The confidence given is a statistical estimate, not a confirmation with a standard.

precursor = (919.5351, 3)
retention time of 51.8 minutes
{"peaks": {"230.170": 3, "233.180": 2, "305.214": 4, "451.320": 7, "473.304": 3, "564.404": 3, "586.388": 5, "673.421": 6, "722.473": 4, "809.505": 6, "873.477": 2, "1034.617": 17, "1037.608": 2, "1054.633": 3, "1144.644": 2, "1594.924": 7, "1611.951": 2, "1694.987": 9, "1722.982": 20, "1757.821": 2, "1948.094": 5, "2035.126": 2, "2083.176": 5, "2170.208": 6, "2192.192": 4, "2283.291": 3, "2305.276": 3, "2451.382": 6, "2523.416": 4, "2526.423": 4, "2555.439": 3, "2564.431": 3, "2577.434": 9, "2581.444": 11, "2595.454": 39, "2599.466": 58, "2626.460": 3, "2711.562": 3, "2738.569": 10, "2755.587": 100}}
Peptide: [TMTpro]-PALSPQRPLTTQQPQSGTLK[TMTpro]
Confidence: 99%
Formula: C109[13C]14H208N30[15N]4O36 | Mass error: -0.2 ppm | Matched intensity: 26% | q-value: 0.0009 | From protein: Synapsin-2 (Syn2, Q63537) | Residues: 423-442 | Neutral mass: 2755.583 Da | Specificity: one end was not made by the enzyme | Order not shown by the fragments: P1-A2, P5-R7, P8-Q12, P14-Q15, G17-T18
Fragment matches: {"1722.982": "b13", "1034.617": "y7", "1694.987": "a13", "1594.924": "b12", "451.320": "y1", "809.505": "y5", "673.421": "b4", "1948.094": "b15", "586.388": "b3", "722.473": "y4", "305.214": "cleaved tag", "473.304": "b2", "1054.633": "b7", "564.404": "y2", "2035.126": "b16", "1037.608": "b7-17"}

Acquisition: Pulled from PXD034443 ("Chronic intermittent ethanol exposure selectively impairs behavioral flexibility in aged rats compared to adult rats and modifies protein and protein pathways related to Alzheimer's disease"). Source species: Rattus norvegicus. Protein digestion was performed with trypsin. Instrument used: Q Exactive HF.